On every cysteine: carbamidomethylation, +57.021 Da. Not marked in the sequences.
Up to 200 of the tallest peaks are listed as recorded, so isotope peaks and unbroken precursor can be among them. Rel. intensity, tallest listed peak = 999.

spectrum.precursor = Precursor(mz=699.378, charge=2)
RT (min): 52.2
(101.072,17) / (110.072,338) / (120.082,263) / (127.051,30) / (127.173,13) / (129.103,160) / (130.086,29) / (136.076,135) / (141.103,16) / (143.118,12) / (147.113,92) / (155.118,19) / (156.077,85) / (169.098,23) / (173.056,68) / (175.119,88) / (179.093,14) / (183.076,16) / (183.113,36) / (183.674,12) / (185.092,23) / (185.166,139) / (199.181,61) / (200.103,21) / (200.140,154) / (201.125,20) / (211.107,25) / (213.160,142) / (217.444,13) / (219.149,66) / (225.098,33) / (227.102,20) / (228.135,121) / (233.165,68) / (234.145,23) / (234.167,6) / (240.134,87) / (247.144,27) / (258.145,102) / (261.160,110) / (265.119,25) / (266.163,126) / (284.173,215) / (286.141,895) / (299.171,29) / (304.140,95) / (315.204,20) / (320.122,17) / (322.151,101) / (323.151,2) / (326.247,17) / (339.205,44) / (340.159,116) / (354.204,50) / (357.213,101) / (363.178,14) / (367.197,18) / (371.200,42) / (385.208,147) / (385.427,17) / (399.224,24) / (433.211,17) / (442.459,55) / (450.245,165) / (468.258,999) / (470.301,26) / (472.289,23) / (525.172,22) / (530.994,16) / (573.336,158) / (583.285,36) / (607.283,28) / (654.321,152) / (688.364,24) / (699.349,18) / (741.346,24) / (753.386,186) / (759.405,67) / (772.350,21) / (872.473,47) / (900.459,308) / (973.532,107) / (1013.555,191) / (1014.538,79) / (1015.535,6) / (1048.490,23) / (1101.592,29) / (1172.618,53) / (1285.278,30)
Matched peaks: 147.11 (y1), 284.17 (y2), 371.20 (y3), 468.26 (y4), 583.29 (y5), 654.32 (y6), 753.39 (y7), 900.46 (y8), 1013.56 (y9), 173.06 (b2), 286.14 (b3), 385.21 (b4), 129.10 (y1-H2O), 130.09 (y1-NH3), 266.16 (y2-H2O), 450.25 (y4-H2O), 367.20 (b4-H2O), 258.15 (a3), 357.21 (a4), 185.09 (int. PS), 185.17 (int. LV-CO), 213.16 (int. LV), 219.15 (int. FV-CO), 225.10 (int. SH), 233.17 (int. LF-CO), 247.14 (int. FV), 261.16 (int. LF), 304.14 (int. PSH-H2O), 322.15 (int. PSH), 326.25 (int. LVL), 433.21 (int. FVAD), 110.07 (H immonium), 120.08 (F immonium), 234.17 (int. LF-CO isotope), 323.15 (int. PSH isotope)
Matches: {"GDLVLFVADPSHK": 0.99}
Modified residues: none
Formula: C64H100N16O19
Monoisotopic mass: 1396.7351 Da
Explained intensity: 71%
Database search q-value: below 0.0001
Protein: Aspartate--tRNA ligase (aspS, A0A0B7GXJ0)
Location: 391-403
Observed mass: 1396.741 Da
Residues the ladder does not order: G1-D2

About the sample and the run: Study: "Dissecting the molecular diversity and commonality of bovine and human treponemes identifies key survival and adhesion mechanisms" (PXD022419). Sample conditions: material: cell pellet. Digested with trypsin. Instrument for these spectra: Q Exactive.